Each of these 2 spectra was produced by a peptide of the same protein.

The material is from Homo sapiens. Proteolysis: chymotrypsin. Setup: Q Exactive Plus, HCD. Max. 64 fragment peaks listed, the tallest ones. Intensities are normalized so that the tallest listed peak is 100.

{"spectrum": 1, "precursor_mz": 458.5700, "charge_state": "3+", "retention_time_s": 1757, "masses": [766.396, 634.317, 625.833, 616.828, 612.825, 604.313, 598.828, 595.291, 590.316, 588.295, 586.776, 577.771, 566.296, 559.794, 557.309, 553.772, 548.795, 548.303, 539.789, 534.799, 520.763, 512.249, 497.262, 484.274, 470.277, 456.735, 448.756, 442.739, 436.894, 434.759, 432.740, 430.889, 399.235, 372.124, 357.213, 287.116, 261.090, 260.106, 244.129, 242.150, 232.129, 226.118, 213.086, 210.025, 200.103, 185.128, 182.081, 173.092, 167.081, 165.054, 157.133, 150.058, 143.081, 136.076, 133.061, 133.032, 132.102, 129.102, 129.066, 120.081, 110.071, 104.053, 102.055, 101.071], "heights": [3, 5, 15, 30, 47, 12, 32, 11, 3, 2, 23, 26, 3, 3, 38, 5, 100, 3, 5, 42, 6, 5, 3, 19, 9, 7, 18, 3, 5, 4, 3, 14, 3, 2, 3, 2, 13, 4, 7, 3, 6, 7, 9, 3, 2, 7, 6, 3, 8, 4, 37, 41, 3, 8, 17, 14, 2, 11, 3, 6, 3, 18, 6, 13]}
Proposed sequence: AIGARARAEAEQM (confidence 0.99)
Fragment ions: 101.071 [immonium Q], 102.055 [immonium E], 104.053 [immonium M], 129.066 [GA internal], 150.058 [y_1], 157.133 [a_2], 185.128 [b_2], 242.150 [b_3], 260.106 [y_2-H2O], 261.090 [y_2-NH3], 448.756 [b_9++], 484.274 [b_10++], 539.789 [b_11-H2O++], 548.795 [b_11++], 586.776 [y_11-NH3++], 595.291 [y_11++], 604.313 [b_12-NH3++], 612.825 [b_12++]

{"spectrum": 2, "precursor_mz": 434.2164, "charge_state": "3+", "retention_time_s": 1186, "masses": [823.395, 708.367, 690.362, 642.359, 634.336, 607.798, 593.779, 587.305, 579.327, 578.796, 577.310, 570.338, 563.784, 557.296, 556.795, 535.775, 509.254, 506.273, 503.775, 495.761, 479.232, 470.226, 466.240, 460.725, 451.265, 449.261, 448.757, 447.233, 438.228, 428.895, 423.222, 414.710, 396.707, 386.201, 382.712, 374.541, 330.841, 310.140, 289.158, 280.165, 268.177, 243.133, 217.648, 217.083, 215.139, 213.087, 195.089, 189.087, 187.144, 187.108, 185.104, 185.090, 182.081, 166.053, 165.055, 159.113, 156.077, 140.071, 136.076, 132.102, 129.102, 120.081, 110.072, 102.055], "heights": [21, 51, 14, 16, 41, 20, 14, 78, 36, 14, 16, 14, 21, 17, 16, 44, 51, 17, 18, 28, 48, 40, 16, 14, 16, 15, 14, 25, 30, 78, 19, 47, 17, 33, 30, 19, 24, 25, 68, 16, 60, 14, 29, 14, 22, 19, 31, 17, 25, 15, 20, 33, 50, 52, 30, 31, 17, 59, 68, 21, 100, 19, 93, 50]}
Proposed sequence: ETLEGHQRAIM[Oxidation] (confidence 0.99)
Fragment ions: 102.055 [a_1], 110.072 [immonium H], 166.053 [y_1], 213.087 [b_2-H2O], 215.139 [y_2-CH4SO], 382.712 [y_7-CH4SO++], 386.201 [y_6++], 414.710 [y_7++], 447.233 [y_8-CH4SO++], 470.226 [y_8-H2O++], 479.232 [y_8++], 503.775 [y_9-CH4SO++], 506.273 [y_4], 535.775 [y_9++], 570.338 [y_5-CH4SO], 634.336 [y_5]

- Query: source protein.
  Flotillin-1 (FLOT1, O75955).

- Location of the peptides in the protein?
  ETLEGHQRAIM (102-112), AIGARARAEAEQM (326-338).

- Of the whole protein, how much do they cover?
  24/427 residues (6%).